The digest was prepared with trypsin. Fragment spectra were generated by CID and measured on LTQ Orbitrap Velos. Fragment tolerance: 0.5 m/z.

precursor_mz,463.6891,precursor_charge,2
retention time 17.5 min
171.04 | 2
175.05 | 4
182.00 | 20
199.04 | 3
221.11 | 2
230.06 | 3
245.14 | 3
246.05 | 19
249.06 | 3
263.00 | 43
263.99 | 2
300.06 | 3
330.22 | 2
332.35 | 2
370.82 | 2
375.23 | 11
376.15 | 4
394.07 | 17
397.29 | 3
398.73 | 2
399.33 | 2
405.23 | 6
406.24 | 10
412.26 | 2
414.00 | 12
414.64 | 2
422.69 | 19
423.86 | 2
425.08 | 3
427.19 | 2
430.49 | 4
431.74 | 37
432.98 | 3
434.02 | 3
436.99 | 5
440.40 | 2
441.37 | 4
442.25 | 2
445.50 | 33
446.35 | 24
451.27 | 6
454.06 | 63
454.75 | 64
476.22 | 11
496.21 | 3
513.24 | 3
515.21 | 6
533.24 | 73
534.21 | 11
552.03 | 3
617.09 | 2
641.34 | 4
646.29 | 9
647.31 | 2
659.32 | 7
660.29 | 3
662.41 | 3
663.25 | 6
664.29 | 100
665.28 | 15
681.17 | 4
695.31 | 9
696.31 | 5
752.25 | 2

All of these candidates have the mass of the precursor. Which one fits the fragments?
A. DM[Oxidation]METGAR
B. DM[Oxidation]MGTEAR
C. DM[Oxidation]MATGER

Choice B (DM[Oxidation]MGTEAR). Matched ions (b and y): 10 for A, 14 for B and 8 for C.

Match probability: 99%
Ion assignments:
y1 175.05
y2 246.05
b2 263.00
y3 375.23
b3 394.07
y7++ 406.24
precursor-H2O++ 454.75
y4 476.22
y5-H2O 515.21
y5 533.24
y5 13C 534.21
y6-H2O 646.29
b6-H2O 663.25
y6 664.29
y6 13C 665.28
b6 681.17
b7 752.25